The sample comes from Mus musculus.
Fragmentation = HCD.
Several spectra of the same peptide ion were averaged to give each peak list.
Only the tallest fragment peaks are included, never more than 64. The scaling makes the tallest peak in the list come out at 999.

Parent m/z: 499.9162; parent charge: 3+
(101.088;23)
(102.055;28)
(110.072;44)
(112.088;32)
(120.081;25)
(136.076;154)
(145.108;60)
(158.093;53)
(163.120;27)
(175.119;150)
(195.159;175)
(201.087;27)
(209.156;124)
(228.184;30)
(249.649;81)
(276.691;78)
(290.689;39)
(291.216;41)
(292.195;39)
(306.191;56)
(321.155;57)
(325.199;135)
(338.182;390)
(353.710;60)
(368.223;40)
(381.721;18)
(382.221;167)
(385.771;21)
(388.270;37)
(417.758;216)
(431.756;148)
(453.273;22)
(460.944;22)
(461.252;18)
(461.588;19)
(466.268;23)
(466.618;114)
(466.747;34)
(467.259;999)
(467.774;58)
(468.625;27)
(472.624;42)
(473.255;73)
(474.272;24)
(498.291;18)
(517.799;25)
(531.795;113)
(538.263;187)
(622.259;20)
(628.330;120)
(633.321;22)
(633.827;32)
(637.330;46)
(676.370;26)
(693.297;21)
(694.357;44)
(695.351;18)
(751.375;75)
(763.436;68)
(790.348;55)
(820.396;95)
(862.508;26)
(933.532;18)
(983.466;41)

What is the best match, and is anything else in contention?
[iTRAQ4plex]-K[iTRAQ4plex]YS[Phospho]GGVAEYR (0.99)

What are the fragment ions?
y(1) +R at 175.119, y(2) +Y at 338.182, y(4) +AE at 538.263, y(5) +V at 637.330, y(6) +G at 694.357, y(7) +G at 751.375, b(1)++ +[iTRAQ4plex]-K[iTRAQ4plex] at 209.156, b(2)++ +Y at 290.689, y(1)-NH3 at 158.093, y(2)-NH3 at 321.155, y(8)-H3PO4 at 820.396, y(9)-H3PO4 at 983.466, b(3)-H3PO4++ at 325.199, b(4)-H3PO4++ at 353.710, b(5)-H3PO4 at 763.436, b(5)-H3PO4++ at 382.221, b(6)-H3PO4 at 862.508, b(6)-H3PO4++ at 431.756, b(7)-H3PO4 at 933.532, b(8)-H3PO4++ at 531.795, precursor-H3PO4+++ at 467.259, int. AE at 201.087, imm E at 102.055, imm R-NH3 at 112.088, imm Y at 136.076, intact tag at 145.108, y(6) isotope at 695.351

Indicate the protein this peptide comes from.
GMP reductase 2 (Gmpr2, Q99L27), residues 277 to 286.

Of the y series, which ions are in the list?
y1, y2, y4, y5, y6 and y7.

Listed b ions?
b1 and b2.

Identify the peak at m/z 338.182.
m/z 338.182 is due to y(2), that is, the last 2 residues (YR), charge 1+.